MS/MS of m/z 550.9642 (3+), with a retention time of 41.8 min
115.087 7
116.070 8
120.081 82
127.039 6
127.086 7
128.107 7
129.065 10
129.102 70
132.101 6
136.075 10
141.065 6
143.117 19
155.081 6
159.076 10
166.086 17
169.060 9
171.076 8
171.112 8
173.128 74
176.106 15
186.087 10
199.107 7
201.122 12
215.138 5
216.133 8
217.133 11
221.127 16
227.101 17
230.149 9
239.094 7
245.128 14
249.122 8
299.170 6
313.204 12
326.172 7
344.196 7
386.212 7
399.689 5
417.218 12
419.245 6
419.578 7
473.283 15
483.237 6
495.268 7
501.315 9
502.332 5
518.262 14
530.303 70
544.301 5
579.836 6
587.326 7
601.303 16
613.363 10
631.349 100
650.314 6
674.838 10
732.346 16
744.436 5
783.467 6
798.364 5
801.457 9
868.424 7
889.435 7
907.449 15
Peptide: FTSKADLSGITGARNL [near certain]
Chemical formula: C71H119N21O24; Calculated monoisotopic mass: 1649.8737 Da; Precursor error: -1.8 ppm; Share of listed intensity explained: 39%; Backbone bonds with an ion: 8 of 15
Interpreted peaks:
| m/z | ion |
|---|---|
| 132.10 | y1 |
| 473.28 | y4 |
| 530.30 | y5 |
| 631.35 | y6 |
| 744.44 | y7 |
| 801.46 | y8 |
| 249.12 | b2 |
| 650.31 | b6 |
| 907.45 | b9 |
| 518.26 | b5-NH3 |
| 889.44 | b9-H2O |
| 221.13 | a2 |
| 386.21 | int TGAR |
| 120.08 | imm(F) |

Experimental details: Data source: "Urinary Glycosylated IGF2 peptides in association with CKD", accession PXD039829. Biological source: Homo sapiens. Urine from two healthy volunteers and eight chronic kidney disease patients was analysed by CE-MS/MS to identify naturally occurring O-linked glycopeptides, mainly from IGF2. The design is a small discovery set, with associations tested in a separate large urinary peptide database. Recorded for this sample: material: urine; method: CE-MS/MS, Orbitrap Velos, positive mode, HCD. These peptides were analyzed without prior protease digestion.